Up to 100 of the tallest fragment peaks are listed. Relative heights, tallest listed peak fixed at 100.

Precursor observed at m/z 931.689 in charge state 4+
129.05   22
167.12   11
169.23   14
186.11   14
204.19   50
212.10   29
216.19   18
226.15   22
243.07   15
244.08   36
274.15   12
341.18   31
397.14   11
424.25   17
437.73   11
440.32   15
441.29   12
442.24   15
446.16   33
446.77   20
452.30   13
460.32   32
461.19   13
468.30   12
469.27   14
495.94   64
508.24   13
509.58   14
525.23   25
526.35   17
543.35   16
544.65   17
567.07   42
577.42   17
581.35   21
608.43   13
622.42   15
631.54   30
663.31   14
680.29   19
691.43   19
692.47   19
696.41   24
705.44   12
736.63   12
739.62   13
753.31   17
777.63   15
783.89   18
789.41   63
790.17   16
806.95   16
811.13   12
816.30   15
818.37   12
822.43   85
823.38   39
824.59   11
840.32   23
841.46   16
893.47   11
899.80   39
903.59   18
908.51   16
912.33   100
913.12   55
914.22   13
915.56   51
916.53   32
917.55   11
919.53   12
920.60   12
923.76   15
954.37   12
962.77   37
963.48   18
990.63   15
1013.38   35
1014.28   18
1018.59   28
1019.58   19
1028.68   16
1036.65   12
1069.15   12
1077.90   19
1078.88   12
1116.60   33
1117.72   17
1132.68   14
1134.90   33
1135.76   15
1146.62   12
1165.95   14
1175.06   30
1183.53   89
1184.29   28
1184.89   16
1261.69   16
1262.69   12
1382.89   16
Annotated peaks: 204.19 y2; 452.30 b4; 460.32 b9-H3PO4++; 567.07 b11-H3PO4++; 577.42 y5; 581.35 b5; 631.54 b12-H3PO4++; 680.29 b12++ or b13-H3PO4++; 696.41 b6; 705.44 y6; 753.31 b7; 789.41 y21+++; 818.37 y7; 822.43 b8-H3PO4; 823.38 b8-H3PO4 iso1; 899.80 b24+++; 912.33 y16++; 915.56 y8; 916.53 y8 iso1; 919.53 b9-H3PO4; 962.77 y17++; 1013.38 y18++; 1018.59 b10-H3PO4; 1019.58 b10-H3PO4 iso1; 1028.68 y9; 1077.90 y19++; 1116.60 b10; 1117.72 b10 iso1; 1134.90 y20++; 1183.53 y21++; 1261.69 b12-H3PO4; 1262.69 b12-H3PO4 iso1; 1382.89 y12
Likeliest peptide: VTNHEDGS(+79.97)PVNEPNETTPLTEPEKLPLKEEDGK, 80%; else VTNHEDGSPVNEPNETT(+79.97)PLTEPEKLPLKEEDGK, 10%; else VTNHEDGSPVNEPNET(+79.97)TPLTEPEKLPLKEEDGK, 5%
Too few site-determining ions to place the modification firmly.
Source protein: Neural cell adhesion molecule 2 (NCAM2, O15394)
Protein positions: 779-811
Taxon: Homo sapiens
Precursor neutral mass: 3722.727 Da

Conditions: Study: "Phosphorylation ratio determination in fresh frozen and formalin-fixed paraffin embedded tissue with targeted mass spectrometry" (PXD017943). organism=Homo sapiens. Sample details: material: fresh frozen brain tissue; clinical group: normal brain. MS used: Orbitrap Fusion Lumos. Fragment m/z values are accurate only to about 0.5.